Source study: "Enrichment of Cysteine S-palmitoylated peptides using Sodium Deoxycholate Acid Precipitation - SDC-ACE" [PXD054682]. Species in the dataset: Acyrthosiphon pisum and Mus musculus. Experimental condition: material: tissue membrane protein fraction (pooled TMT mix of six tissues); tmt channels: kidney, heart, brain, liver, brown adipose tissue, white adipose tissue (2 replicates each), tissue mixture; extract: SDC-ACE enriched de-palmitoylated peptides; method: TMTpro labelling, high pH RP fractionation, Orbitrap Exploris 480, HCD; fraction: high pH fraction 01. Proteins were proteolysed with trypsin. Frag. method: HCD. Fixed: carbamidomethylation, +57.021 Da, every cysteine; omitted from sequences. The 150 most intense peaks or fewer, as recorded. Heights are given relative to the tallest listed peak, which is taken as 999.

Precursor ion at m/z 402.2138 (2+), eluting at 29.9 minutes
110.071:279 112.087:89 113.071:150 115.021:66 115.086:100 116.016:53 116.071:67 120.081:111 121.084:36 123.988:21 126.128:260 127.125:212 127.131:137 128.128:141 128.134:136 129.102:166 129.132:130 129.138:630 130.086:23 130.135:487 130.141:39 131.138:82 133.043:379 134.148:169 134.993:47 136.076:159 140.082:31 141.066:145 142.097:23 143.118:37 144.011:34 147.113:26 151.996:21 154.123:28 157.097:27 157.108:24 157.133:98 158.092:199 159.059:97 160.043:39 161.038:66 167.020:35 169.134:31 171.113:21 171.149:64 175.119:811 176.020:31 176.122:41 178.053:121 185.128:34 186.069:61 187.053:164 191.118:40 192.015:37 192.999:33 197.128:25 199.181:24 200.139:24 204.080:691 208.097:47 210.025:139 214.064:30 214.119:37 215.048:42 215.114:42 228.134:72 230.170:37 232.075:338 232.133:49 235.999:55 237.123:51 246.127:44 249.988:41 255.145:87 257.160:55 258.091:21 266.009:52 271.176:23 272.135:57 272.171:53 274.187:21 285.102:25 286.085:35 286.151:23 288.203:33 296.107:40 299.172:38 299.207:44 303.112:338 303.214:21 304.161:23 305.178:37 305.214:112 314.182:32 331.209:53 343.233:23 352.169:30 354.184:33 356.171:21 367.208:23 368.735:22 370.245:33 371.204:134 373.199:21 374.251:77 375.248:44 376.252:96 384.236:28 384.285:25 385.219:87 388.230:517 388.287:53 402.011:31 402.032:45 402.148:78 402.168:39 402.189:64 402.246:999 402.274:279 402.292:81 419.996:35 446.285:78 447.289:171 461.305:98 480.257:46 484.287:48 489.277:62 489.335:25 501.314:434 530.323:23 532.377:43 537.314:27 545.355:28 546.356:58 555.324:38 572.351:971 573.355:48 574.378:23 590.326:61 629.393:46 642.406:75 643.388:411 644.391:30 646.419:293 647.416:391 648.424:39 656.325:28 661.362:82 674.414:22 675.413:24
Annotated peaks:
| m/z | ion |
|---|---|
| 112.087 | imm R-NH3 |
| 129.102 | internal GV-CO |
| 133.043 | a1 |
| 143.118 | internal LG-CO |
| 157.097 | internal GV |
| 157.108 | y1-H2O |
| 157.133 | internal AL-CO |
| 158.092 | y1-NH3 |
| 171.113 | internal LG |
| 175.119 | y1 |
| 176.122 | y1 isotope |
| 185.128 | internal AL |
| 204.080 | a2 |
| 214.064 | b2-H2O |
| 214.119 | internal GGV |
| 228.134 | internal LGG |
| 232.075 | b2 |
| 257.160 | y2-NH3 |
| 274.187 | y2 |
| 285.102 | b3-H2O |
| 299.172 | internal ALGG |
| 303.112 | b3 |
| 314.182 | y3-NH3 |
| 331.209 | y3 |
| 371.204 | y4-NH3 |
| 388.230 | y4 |
| 484.287 | y5-NH3 |
| 501.314 | y5 |
| 555.324 | y6-NH3 |
| 572.351 | y6 |
| 573.355 | y6 isotope |
| 643.388 | y7 |
| 644.391 | y7 isotope |
Top candidate: CAALGGVR, probability 0.99
Elemental formula: C32H58N12O10S; Theoretical neutral mass: 802.4120 Da; Precursor error: +1.4 ppm; Explained intensity: 39%; Bonds covered: 7 of 7; Precursor neutral mass: 802.413 Da